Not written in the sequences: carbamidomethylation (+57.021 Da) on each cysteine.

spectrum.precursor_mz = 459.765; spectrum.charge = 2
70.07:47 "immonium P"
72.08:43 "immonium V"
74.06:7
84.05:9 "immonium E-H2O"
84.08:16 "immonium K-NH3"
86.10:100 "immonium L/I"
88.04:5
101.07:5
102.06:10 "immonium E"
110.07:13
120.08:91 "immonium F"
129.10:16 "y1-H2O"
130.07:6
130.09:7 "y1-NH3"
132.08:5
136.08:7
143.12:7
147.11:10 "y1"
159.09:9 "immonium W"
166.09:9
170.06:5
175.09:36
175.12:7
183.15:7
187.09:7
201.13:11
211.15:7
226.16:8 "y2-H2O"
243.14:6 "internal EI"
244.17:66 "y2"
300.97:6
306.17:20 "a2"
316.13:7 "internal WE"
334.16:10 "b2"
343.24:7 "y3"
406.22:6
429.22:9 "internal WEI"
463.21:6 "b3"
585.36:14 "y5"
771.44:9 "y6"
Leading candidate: FWEIVPK (prob. 98%)
Formula: C47H67N9O10
Monoisotopic mass: 917.5011 Da
Explained intensity: 77%
Protein match: Coatomer subunit beta (COPB1, P53618)
Position in protein: 81-87
Measured neutral mass: 917.515 Da

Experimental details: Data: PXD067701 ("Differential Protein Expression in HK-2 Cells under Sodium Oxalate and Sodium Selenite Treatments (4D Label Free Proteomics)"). The specimen is from Homo sapiens. Sample conditions: strain: HK-2; material: cells; treatment: sodium oxalate. The proteins were cleaved with trypsin. Setup: Q Exactive, HCD.